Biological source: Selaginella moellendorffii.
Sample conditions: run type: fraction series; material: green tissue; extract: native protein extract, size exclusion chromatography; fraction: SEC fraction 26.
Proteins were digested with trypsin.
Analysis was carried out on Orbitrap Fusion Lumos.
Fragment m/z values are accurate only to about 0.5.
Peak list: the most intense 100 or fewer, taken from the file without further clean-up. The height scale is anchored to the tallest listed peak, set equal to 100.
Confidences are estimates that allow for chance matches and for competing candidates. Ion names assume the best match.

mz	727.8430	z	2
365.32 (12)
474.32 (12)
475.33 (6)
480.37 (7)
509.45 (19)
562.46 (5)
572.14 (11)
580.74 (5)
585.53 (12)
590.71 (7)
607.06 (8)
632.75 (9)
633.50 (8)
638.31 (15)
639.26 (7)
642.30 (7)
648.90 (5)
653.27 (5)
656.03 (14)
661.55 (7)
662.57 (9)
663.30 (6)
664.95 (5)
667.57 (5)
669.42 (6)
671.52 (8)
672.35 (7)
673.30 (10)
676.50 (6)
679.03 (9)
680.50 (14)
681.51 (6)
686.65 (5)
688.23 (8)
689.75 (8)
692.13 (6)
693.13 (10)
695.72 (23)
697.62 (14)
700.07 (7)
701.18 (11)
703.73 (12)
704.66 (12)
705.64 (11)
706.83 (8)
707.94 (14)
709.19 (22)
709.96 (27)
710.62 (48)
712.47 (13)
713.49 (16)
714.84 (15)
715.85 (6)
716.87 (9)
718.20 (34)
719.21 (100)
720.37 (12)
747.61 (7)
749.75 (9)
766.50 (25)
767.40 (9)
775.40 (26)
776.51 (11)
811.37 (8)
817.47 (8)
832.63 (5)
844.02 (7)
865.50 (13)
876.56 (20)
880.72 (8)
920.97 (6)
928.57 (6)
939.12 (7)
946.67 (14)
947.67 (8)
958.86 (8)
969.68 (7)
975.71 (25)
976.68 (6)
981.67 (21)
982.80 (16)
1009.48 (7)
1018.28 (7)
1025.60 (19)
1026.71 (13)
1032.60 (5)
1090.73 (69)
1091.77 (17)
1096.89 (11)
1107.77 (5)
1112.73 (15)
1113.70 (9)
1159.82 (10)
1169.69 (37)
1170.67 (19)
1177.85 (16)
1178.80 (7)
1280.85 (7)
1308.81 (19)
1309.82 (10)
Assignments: {"365.32": "y3", "480.37": "y4", "680.50": "y6", "880.72": "y8", "981.67": "y9", "474.32": "b4", "876.56": "b8", "975.71": "b9", "1090.73": "b10", "1177.85": "b11", "1308.81": "b12", "562.46": "y5-NH3", "1159.82": "b11-H2O", "747.61": "a7", "662.57": "b6 or y6-H2O", "719.21": "p-H2O^2", "681.51": "y6+i", "976.68": "b9+i", "982.80": "y9+i", "1091.77": "b10+i", "1178.80": "b11+i", "1309.82": "b12+i"}
Assignment: SRDDTSITVDSMK (almost certain, 99%)
PTMs: none
Chemical formula: C57H99N17O25S
Calculated mass: 1453.6719 Da
Matched intensity: 32%
Backbone bonds with an ion: 8 of 12
Neutral mass: 1453.671 Da
Stretches of unproven order: S1-D4, S6-I7